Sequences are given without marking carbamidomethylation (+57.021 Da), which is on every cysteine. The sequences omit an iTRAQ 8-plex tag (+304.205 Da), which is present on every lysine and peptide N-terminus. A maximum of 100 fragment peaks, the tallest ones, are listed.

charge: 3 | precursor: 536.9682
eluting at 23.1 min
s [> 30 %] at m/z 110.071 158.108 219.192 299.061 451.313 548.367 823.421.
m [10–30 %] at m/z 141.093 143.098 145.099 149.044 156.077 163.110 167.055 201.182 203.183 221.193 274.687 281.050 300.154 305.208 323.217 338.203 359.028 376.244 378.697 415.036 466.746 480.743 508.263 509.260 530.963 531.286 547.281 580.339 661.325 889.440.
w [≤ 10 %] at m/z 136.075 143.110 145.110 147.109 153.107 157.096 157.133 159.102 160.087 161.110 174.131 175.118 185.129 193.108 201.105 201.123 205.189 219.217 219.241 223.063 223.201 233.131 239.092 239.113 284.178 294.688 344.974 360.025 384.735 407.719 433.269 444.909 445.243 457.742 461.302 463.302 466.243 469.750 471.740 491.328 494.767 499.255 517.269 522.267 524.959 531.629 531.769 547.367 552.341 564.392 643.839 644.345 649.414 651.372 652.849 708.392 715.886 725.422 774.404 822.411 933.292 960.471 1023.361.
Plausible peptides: {"AGFAGDHTPK": "99%"}
Molecular formula: C58[13C]14H113N19[15N]2O20
Precursor mass error: -3.3 ppm
Matched intensity: 36%
Bonds covered: 9 of 9
Species: Penaeus vannamei
Observed mass: 1607.883 Da
Marked peaks: y1+ (451.31), y2+ (548.37), y2++ (274.69), y3+ (649.41), b1+ (376.24), b2+ (433.27), b3+ (580.34), b4+ (651.37), b5+ (708.39), b6+ (823.42), b7+ (960.47), b7++ (480.74), y4-H2O++ (384.74), b7-H2O++ (471.74), a3+ (552.34), parent-H2O+++ (530.96), parent-NH3+++ (531.29), imm. H (110.07), whole tag (305.21)

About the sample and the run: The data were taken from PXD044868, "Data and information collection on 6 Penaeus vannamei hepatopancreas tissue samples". The sample originates from Penaeus vannamei. Sample conditions: material: hepatopancreas; treatment: white spot syndrome virus infection; time: 12 h post infection. Protein cleavage by trypsin. The experiment used Q Exactive HF as its mass spectrometer.